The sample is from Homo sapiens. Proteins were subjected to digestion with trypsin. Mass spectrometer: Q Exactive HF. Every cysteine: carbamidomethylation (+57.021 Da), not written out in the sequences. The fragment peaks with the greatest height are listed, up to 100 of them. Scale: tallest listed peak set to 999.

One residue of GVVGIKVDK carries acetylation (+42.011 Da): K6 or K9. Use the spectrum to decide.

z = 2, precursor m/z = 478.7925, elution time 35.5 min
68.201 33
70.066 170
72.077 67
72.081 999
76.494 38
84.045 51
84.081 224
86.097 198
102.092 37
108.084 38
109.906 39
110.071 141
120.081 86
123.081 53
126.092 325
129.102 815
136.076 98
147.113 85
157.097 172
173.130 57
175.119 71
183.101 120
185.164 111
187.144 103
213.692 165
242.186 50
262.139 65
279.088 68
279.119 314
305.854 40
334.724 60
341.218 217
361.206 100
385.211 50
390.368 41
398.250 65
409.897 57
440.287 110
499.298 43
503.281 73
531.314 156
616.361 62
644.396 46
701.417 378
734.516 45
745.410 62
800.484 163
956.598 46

The ion evidence from y1 at 147.113, y2 at 262.139 and y3 at 361.206 matches a modified K6 and not a modification on K9. With the modification at K6, the peptide reads GVVGIK(ac)VDK.

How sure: 99%
Fragment assignments: 147.113 -> y1, 262.139 -> y2, 361.206 -> y3, 531.314 -> y4, 644.396 -> y5, 701.417 -> y6, 800.484 -> y7, 157.097 -> b2, 129.102 -> a2, 341.218 -> int GIK(ac), 440.287 -> int VGIK(ac), 72.081 -> imm(V), 84.081 -> imm(K-NH3), 86.097 -> imm(L/I), 126.092 -> imm(K(ac)-NH3)